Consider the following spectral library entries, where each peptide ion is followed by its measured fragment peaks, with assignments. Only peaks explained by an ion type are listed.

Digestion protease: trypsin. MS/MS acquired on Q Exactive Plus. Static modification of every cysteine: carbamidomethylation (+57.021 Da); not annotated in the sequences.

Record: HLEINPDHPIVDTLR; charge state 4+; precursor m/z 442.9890
175.1189:24 y1
223.1559:19 a2
251.1497:71 b2
288.2030:13 y2
350.1459:37 int(PDH)
362.1820:71 b3-18
380.1923:59 b3
389.2505:36 y3
407.2437:15 y7^2
475.2693:10 b4-18
475.7733:19 y8^2
493.2764:43 b4
504.2777:46 y4
572.8110:19 y10-18^2
581.8145:44 y10^2
603.3471:42 y5
659.3550:10 int(PDHPIV)
716.4351:17 y6
813.4818:100 y7
950.5400:10 y8
Confidence: near certain

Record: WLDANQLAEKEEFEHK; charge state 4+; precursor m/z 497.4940
147.1126:63 y1
159.0913:42 imm(W)
266.1622:13 y2-18
272.1755:29 a2
284.1708:23 y2
415.1949:14 b3
473.7353:24 y7^2
486.2338:15 b4
529.2520:16 y8-18^2
538.2577:14 y8^2
560.2823:12 y4
564.7720:17 y9-18^2
573.7744:100 y9^2
600.2756:12 b5
630.3188:30 y10^2
689.3271:15 y5
711.3130:14 b6-17
728.3322:13 b6
800.3587:14 y6-18
818.3668:33 y6
946.4679:18 y7
Confidence: near certain

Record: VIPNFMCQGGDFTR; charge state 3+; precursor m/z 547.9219
120.0804:41 imm(F)
133.0429:24 imm(C(cam))
175.1184:28 y1
184.1072:6 int(PN-28)
185.1643:100 a2
212.1025:65 int(PN)
213.1593:32 b2
276.1662:5 y2
289.0962:5 int(CQ)
359.1699:64 int(PNF)
423.2336:40 y3
490.2085:22 int(PNFM)
538.2596:17 y4
595.2785:25 y5
652.3036:91 y6
715.3024:17 y12^2
715.8035:17 y12^2 M+1
763.3350:24 y7-17
780.3591:29 y7
940.3799:29 y8
1071.4266:25 y9
1218.4927:19 y10
Confidence: near certain

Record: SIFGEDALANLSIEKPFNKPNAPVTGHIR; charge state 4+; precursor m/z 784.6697
300.1547:18 int(DAL)
302.0974:15 int(GED)
334.1391:25 int(FGE)
449.1663:21 int(FGED)
531.2944:33 y10^2
744.7419:19 y20^3
768.4285:35 y21^3
768.7566:71 y21^3 M+1
774.4262:55 y14^2
779.4523:58 y7
806.1207:42 y22^3
829.8044:22 y23^3
838.4719:40 y15^2
868.1426:32 y24^3
868.4783:57 y24^3 M+1
902.9933:24 y16^2
911.1523:25 y25^3
930.1674:63 y26^3
959.5331:23 y17^2
979.1914:67 y27^3
1003.0527:74 y18^2
1059.5958:25 y19^2
1061.5831:100 y10
1116.6156:56 y20^2
1143.6235:12 y21-17^2
1152.1313:65 y21^2
1208.6790:24 y22^2
1547.8398:21 y14
Confidence: near certain

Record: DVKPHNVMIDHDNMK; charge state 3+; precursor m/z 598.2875
129.1019:100 y1-18
130.0858:15 y1-17
147.1120:21 y1
187.1070:32 a2
215.1012:9 b2
289.1590:5 b5^2
346.1783:34 b6^2
395.7129:6 b7^2
448.2259:8 int(PHNV)
577.3084:6 b5
644.2766:15 y5
677.3003:9 y11^2
716.8300:6 y12-18^2
725.8281:42 y12^2
759.3052:20 y6
872.3887:24 y7
921.4614:5 b8
1003.4301:22 y8
1216.5385:16 y10
Confidence: near certain

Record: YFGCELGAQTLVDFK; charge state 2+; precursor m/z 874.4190
129.1021:19 y1-18
136.0757:75 imm(Y)
147.1123:24 y1
283.1437:98 a2
294.1804:79 y2
311.1386:35 b2
347.1014:19 int(GCE)
368.1594:19 b3
409.2091:48 y3
508.2780:24 y4
722.4084:14 y6
833.4400:7 y7-17
850.4665:14 y7
921.5049:23 y8
978.5274:100 y9
1091.6198:45 y10
1220.6606:27 y11
1437.7009:44 y13
1438.7025:45 y13 M+1
Confidence: near certain